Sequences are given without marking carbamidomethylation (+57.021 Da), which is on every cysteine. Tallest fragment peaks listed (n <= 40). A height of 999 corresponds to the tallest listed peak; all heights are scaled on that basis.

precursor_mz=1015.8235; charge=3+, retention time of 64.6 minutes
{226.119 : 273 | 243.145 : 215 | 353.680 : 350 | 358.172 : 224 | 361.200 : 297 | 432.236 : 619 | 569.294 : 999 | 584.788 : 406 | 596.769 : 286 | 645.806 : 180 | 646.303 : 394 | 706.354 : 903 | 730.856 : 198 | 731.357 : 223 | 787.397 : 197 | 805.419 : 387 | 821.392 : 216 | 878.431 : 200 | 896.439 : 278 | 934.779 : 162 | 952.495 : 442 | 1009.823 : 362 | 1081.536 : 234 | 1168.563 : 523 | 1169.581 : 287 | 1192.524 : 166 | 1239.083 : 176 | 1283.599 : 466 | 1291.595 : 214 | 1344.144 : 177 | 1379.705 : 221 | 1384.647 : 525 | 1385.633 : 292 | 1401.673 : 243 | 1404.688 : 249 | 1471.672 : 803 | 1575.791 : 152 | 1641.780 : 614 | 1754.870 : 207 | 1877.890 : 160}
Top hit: N(+0.98)KDFTDRDAQVLGLSTDSEFVHHAWR
Chance of being right: 60%
Close rivals: NKDFTDRDAQ(+0.98)VLGLSTDSEFVHHAWR, probability 10%
The fragments leave the site open.
Measured neutral mass: 3044.449 Da
Marked peaks (top candidate): b2-18 at 226.119, y5^2 at 353.680, y2 at 361.200, y3 at 432.236, y4 at 569.294, y9^2 at 584.788, b10^2 at 596.769, b11^2 at 646.303, y5 at 706.354, b13^2 at 731.357, y6 at 805.419, y14^2 at 821.392, y23^3 at 896.439, y24^3 at 934.779, y7 at 952.495, precursor-18^3 at 1009.823, y8 at 1081.536, y9 at 1168.563, b10 at 1192.524, b22^2 at 1239.083, y10 at 1283.599, b11 at 1291.595, y23^2 at 1344.144, y11 at 1384.647, y24^2 at 1401.673, b12 at 1404.688, y12 at 1471.672, y14 at 1641.780, y15 at 1754.870, b17 at 1877.890

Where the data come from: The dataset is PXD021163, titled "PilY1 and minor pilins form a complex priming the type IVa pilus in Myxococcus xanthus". Taxon: Myxococcus xanthus DK 1622. The proteins had been digested by trypsin. The experiment used Q Exactive as its mass spectrometer.